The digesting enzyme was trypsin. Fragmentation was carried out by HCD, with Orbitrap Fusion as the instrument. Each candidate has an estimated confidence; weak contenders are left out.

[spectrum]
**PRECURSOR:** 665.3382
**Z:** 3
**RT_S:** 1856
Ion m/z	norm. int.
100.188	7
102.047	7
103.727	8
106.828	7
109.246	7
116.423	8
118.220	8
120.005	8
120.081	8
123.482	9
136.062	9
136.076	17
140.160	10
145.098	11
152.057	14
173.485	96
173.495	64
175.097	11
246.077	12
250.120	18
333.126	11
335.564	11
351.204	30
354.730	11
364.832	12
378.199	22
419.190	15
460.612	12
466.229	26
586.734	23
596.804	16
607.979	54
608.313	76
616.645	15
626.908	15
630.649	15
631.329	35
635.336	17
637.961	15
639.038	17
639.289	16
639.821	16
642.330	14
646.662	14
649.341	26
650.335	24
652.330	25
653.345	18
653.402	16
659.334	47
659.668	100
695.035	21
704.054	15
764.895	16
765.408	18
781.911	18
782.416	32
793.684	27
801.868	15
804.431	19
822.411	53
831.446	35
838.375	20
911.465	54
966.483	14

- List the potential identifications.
  ATC(cam)VEKILNKQQDDFGK
Confidence in the match: 0.99

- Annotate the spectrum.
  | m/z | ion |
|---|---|
| 120.081 | imm(F) |
| 145.098 | a2 |
| 333.126 | b3 |
| 351.204 | y3 |
| 419.190 | y7^2 |
| 466.229 | y4 |
| 596.804 | y10^2 |
| 607.979 | y15^3 |
| 608.313 | y15^3 M+1 |
| 653.345 | y11^2 |
| 659.334 | prec-18^3 |
| 659.668 | prec-17^3 |
| 764.895 | b13^2 |
| 781.911 | y13^2 |
| 782.416 | y13^2 M+1 |
| 822.411 | b14^2 |
| 831.446 | y14^2 |
| 911.465 | y15^2 |